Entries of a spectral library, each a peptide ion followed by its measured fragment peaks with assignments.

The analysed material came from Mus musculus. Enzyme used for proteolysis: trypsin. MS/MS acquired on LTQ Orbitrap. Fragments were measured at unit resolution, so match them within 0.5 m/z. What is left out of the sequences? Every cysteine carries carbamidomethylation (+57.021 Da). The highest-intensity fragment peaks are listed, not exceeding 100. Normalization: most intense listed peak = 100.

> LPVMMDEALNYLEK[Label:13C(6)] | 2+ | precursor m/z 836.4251
328.2 5
395.4 5 y3
441.5 4 b4
459.2 5
477.2 5
478.3 6
523.3 5
558.3 10 y4
563.4 4
572.3 9 b5
573.3 6
574.4 6
581.3 4
590.4 16
591.3 34
592.4 4
599.3 7
604.4 4
647.4 4
651.4 7
657.9 4
659.4 8 a6
666.5 5
669.4 5 b6-H2O
672.5 26 y5
675.4 4
676.4 14
684.3 5
685.7 9
686.5 9
687.4 16 b6
689.5 7
694.5 10
703.4 25
704.4 100
705.5 5
712.4 13
713.4 6
719.4 4
743.6 9
748.1 6
748.9 6
749.7 4
771.3 5
774.6 6
779.4 13
780.0 14 y13²⁺
784.7 13
785.5 22 y6
792.4 9
793.5 9
802.2 4
805.5 6
806.2 6
813.9 10
815.0 7
816.2 6
817.6 33
818.6 21
819.4 19
824.1 7
826.9 19
827.6 12 prec-H2O²⁺
856.1 6
856.7 14 y7
885.9 11
887.5 11 b8
921.3 13
922.6 5
942.1 4
953.7 11
954.8 7
955.9 4
958.1 7
958.7 37
959.7 14
985.5 15
986.1 4
995.0 11
1000.6 6 b9
1037.9 4
1071.9 4
1097.1 6
1098.2 5
1099.5 8
1100.6 44 y9
1102.7 4
1114.5 8
1164.5 4
1231.1 12
1231.7 36 y10
1260.5 6
1277.5 9
1360.8 5
1361.7 4
1362.7 43 y11
1390.7 6 b12
1461.0 4
1461.9 11 y12
1519.8 6 b13
Assignment confidence: near certain, 99%

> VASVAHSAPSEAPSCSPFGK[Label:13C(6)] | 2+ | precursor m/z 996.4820
448.3 2
454.3 6 y4
466.3 2
479.1 2
523.5 2
535.3 2
537.3 4 a6
541.3 2 y5
547.2 6 b6-H2O
565.2 10 b6
568.0 2
606.4 3
624.2 3 a7
634.4 7 b7-H2O
652.4 9 b7
662.3 2
677.4 3
687.4 3
695.3 3 a8
701.2 2
705.3 29 b8-H2O
706.4 5 b8-H2O iso1
723.2 27 b8
724.4 4 b8 iso1
725.4 2
733.4 3
773.8 14 y15-H2O²⁺
782.7 16 y15²⁺
788.5 2 y7
809.5 2
817.7 2
818.4 5
820.2 2
848.0 2
866.7 2
867.5 2
868.1 3
879.4 2
882.6 3
883.5 4
884.8 6
885.5 45 y8
886.5 3 y8 iso1
887.6 3
889.4 3 b10-H2O
902.4 6
910.4 2
911.3 10 y18²⁺
933.1 4
941.9 3
951.2 5
953.3 2
954.0 2
955.5 6
956.4 23 y9
972.5 2
977.7 6
978.5 14
986.6 4
987.6 7 prec-H2O²⁺
1018.4 7 b11-H2O
1036.4 10 b11
1037.5 2 b11 iso1
1067.4 2 y10-H2O
1071.6 2
1079.4 2
1085.0 3
1085.6 2 y10
1089.5 8 b12-H2O
1107.4 33 b12
1108.4 4 b12 iso1
1109.7 2
1135.4 3
1172.3 4
1251.4 4 y12-H2O
1265.5 3
1266.5 5
1267.6 5
1268.7 17
1269.6 100 y12
1270.8 4 y12 iso1
1336.5 2
1340.4 34 y13
1341.6 4 y13 iso1
1409.5 2
1424.6 2
1425.5 2
1426.7 7
1427.6 35 y14
1428.6 4 y14 iso1
1433.8 2
1451.6 4 b15
1454.1 2
1520.5 9 b16-H2O
1538.7 7 b16
1539.6 2 b16 iso1
1546.5 4
1564.6 11 y15
1635.7 5
1782.6 2
Assignment confidence: near certain, 99%

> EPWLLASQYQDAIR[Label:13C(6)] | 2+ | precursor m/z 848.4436
272.2 5
294.3 4 y2
365.3 8 y3
395.2 35 b3-H2O
396.2 3 b3-H2O iso1
413.4 4 b3
450.2 3
479.8 9
480.4 32 y4
481.6 5 y4 iso1
508.2 44
509.3 6
532.1 5
548.3 3
603.4 4
608.5 23 y5
621.3 65
622.4 16
633.7 3
634.4 4
639.4 6 b5
642.4 5 y11²⁺
677.3 6
678.0 6
682.4 4 a6
692.3 42
693.4 6
710.5 19 b6
711.5 3 b6 iso1
726.7 4
733.9 7
734.6 3
735.6 17 y12²⁺
748.3 4
754.3 4
761.5 4
763.1 5
763.9 4
771.6 61 y6
772.5 14 y6 iso1
779.4 11 b7-H2O
780.5 3 b7-H2O iso1
794.7 3
804.4 4
805.6 22
806.8 3
818.9 34
827.0 4
830.7 38
831.5 37
832.7 3
839.2 14
840.1 8
857.6 15
882.6 8 y7-NH3
889.6 6
899.6 23 y7
900.6 5 y7 iso1
907.3 6
925.6 6 b8
968.6 3 y8-H2O
969.6 7 y8-NH3
985.6 8
986.6 97 y8
987.6 21 y8 iso1
1029.6 11
1030.6 4
1039.6 7 y9-H2O
1040.7 8
1042.7 5
1045.7 4
1057.6 100 y9
1058.6 29 y9 iso1
1070.5 23
1071.6 8
1088.7 6 b9
1099.1 3
1129.7 7
1134.9 4
1170.7 37 y10
1171.8 12 y10 iso1
1216.5 5
1217.5 4
1272.6 6
1273.5 4
1283.9 7 y11
1284.9 3 y11 iso1
1313.4 4
1331.8 4 b11
1353.7 4
1354.7 4
1355.8 3
1384.5 10
1385.7 6
1402.5 3
1404.0 3
1497.8 16 b13-H2O
1498.7 14 b13-H2O iso1
1515.8 12 b13
1516.8 8 b13 iso1
Assignment confidence: near certain, 99%

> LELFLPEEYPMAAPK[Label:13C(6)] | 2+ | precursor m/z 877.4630
356.2 2 b3
361.3 2
374.4 1
390.4 1
440.2 1
448.5 1
458.3 2
468.4 2
469.3 1
475.3 2
477.5 1
484.6 1
485.3 5 b4-H2O
503.1 6 b4
526.4 1
531.4 3
569.9 5 y10²⁺
571.4 4
588.4 12 a5
589.6 1
597.4 3
598.4 3
599.4 1
616.3 13 b5
617.4 1 b5 iso1
619.7 1
620.6 2
626.3 4 y11²⁺
642.5 1
656.8 1
657.6 2
701.5 3
710.5 4
714.4 1
730.4 2
751.8 1
755.3 1
756.5 4 y13²⁺
775.8 5
783.6 5 y7
810.5 2
823.5 2
827.6 10
828.5 5
829.6 1
830.5 3
831.6 1
833.4 1
834.6 2
836.3 1
858.8 3
859.5 3
860.4 2
865.9 1
867.8 4
894.7 2
907.4 1
912.4 2
925.0 3
925.6 13
926.5 5
943.5 4 a8
966.5 1
971.6 2 b8
1008.7 2
1023.7 4 y9-H2O
1035.7 1
1041.6 2
1043.7 2
1095.8 4
1096.7 4
1097.7 3
1106.6 3 a9
1107.9 1
1120.6 1
1133.7 2
1134.7 7 b9
1135.7 4 b9 iso1
1136.6 6
1138.5 100 y10
1148.6 2
1156.5 2
1165.5 3
1177.7 1
1192.7 1
1222.6 2
1226.6 2
1227.6 1
1250.6 1
1251.7 10 y11
1267.8 1
1268.7 1
1285.6 1
1291.7 1
1323.8 1
1392.2 1
1393.8 1
1398.8 4 y12
1433.8 3 b12
1504.7 6 b13
Assignment confidence: near certain, 99%

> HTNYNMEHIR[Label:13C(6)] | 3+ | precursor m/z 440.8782
146.4 3
173.4 3
181.3 5 y1
216.2 10 y3²⁺
239.1 3 b2
261.4 3
271.9 3
278.1 3
280.9 2
291.1 3
292.1 3
294.3 8 y2
295.3 3
304.9 3
309.4 2
318.3 7
319.1 3
328.3 8
333.2 3
334.5 3
346.1 9 y5²⁺
350.3 3
351.1 5
363.6 3
365.2 8
366.1 3
367.4 5
368.4 12
369.3 10
372.6 4
376.5 3
381.3 3
383.7 3
386.2 8
387.0 3
391.2 4
392.3 17
394.7 6
395.7 11
396.4 3
398.8 3
403.5 17 y6²⁺
404.3 26
404.9 24
405.7 4
410.4 38
413.1 6
413.9 6
415.0 5
416.3 90
417.4 10
418.6 4
419.5 5
420.3 10
421.5 4
422.4 15
423.3 11
428.2 19
429.3 100
430.7 14
431.5 79 y3
432.3 19 y3 iso1
434.0 33
434.9 19
468.1 3
468.9 3
477.2 3
484.9 3
498.3 5
505.1 9
505.9 3
507.6 3
514.3 10 b8²⁺
516.2 6 b4
533.3 3
538.0 4
542.0 11 y8²⁺
549.5 5
560.4 26 y4
561.4 8 y4 iso1
565.5 3
570.4 4
574.6 4
579.4 3
583.7 4
588.9 2
592.3 18 y9²⁺
597.2 22
597.9 5
610.7 2
612.2 16
613.2 6
630.2 12 b5
631.2 4 b5 iso1
691.4 13 y5
692.4 3 y5 iso1
743.4 11 b6-H2O
761.3 6 b6
805.4 3 y6
872.4 5
Assignment confidence: near certain, 99%

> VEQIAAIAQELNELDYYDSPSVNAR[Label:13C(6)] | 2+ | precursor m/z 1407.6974
509.1 5
552.7 10
609.5 5
625.4 5
633.5 6
648.8 15
649.6 43 y6
680.3 4
696.3 7
706.2 7
707.1 4
720.2 4
725.7 9 b7
736.5 59 y7
737.4 4 y7 iso1
738.4 6
755.8 8
796.4 13 b8
822.8 7
825.3 7
848.8 9
851.5 45 y8
870.4 6
922.8 4
933.4 6
940.6 9
978.7 4
996.7 11
1008.4 5
1014.6 53 y9
1018.8 5
1044.9 6
1053.1 10
1053.9 4
1148.7 4 b11-H2O
1166.8 11 b11
1168.2 4
1172.2 4
1174.1 12
1176.8 9
1177.8 42 y10
1178.7 15 y10 iso1
1179.7 21
1209.4 13
1211.7 9
1226.7 6
1240.3 9
1241.7 10
1242.7 7
1246.1 13
1260.1 5
1263.5 10 b12-NH3
1280.8 6 b12
1292.6 35 y11
1295.8 6
1296.6 6
1306.7 5
1310.2 7
1310.9 7
1327.1 4
1345.7 5
1346.9 6
1347.9 5
1355.3 5
1364.7 100
1371.6 5
1383.9 6
1387.7 5 y12-H2O
1389.9 63
1390.7 33
1435.1 4
1506.0 12
1509.0 4
1522.8 35 b14
1534.9 18 y13
1573.0 5
1591.9 7
1630.5 4
1632.1 8
1637.6 51 b15
1638.6 9 b15 iso1
1648.8 25 y14
1687.6 5
1758.8 4
1761.8 23 y15
1783.4 6
1800.9 61 b16
1802.1 6 b16 iso1
1817.5 6
1837.9 12
1850.9 8
1891.0 9 y16
1940.1 5
1946.3 12
1947.0 8 b17-NH3
1963.9 38 b17
1965.0 6 b17 iso1
1965.9 5
1983.1 4
1991.6 8
Assignment confidence: near certain, 99%